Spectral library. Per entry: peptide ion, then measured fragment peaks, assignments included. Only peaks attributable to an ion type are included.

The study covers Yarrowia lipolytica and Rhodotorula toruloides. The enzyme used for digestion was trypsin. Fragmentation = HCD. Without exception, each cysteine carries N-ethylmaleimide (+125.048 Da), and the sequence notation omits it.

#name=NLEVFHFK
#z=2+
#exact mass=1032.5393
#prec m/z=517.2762
#m/z intensità assegnazione
110.070 58 immonium H
120.080 135 immonium F
129.101 61 y1-H2O
130.085 37 y1-NH3
147.112 75 y1
200.138 742 a2
211.106 27 b2-NH3
215.138 24 int(LE-CO)
228.133 283 b2
243.132 39 int(LE)
285.133 47 int(FH)
294.180 78 y2
340.151 19 b3-NH3
357.176 131 b3
384.203 27 int(VFH)
394.707 51 y6-H2O++
403.712 20 y6++
431.239 115 y3
432.201 28 int(FHF)
456.242 25 b4
460.255 142 y7++
508.272 27 precursor-H2O++
508.763 119 precursor-NH3++
513.245 54 int(EVFH)
578.307 186 y4
677.376 371 y5
740.370 36 b6
788.408 150 y6-H2O
806.418 999 y6
919.498 59 y7
Estimated confidence: 99%

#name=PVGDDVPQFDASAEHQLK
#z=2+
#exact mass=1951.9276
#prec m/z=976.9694
#m/z intensità assegnazione
169.132 250 a2
197.127 135 b2
226.117 52 int(PQ)
254.149 62 b3
288.081 76 int(GDD)
359.156 61 int(ASAE)
369.176 316 b4
387.150 116 int(VGDD)
388.253 43 y3
466.193 264 b5-H2O
484.203 617 b5
488.216 50 int(PQFD)
525.313 125 y4
555.277 364 a6
565.263 91 b6-H2O
583.271 491 b6
654.354 48 y5
685.838 124 y12++
725.391 65 y6
808.389 49 b8
812.423 81 y7
847.372 66 b16++
883.463 134 y8
998.488 128 y9
999.491 139 y9 isotope
1070.478 40 b10
1071.475 53 b10 isotope
1145.559 90 y10
1352.659 46 y12-H2O
1370.666 999 y12
1469.735 69 y13
Estimated confidence: 99%

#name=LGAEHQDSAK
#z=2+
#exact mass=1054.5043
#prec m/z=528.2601
#m/z intensità assegnazione
110.071 56 immonium H
129.101 163 y1-H2O
130.085 126 y1-NH3
147.111 220 y1
171.112 177 b2
201.085 53 int(AE)
242.149 110 b3
305.180 231 y3
343.165 145 y6++
371.192 58 b4
398.681 119 y7-H2O++
407.686 85 y7++
420.205 71 y4
443.206 427 y8++
471.716 999 y9++
508.250 142 b5
519.254 257 precursor-H2O++
519.747 96 precursor-NH3++
548.266 190 y5
636.310 82 b6
685.323 462 y6
751.339 205 b7
814.370 241 y7
885.405 109 y8
891.384 86 b9-H2O
909.402 220 b9
942.426 328 y9
Estimated confidence: 99%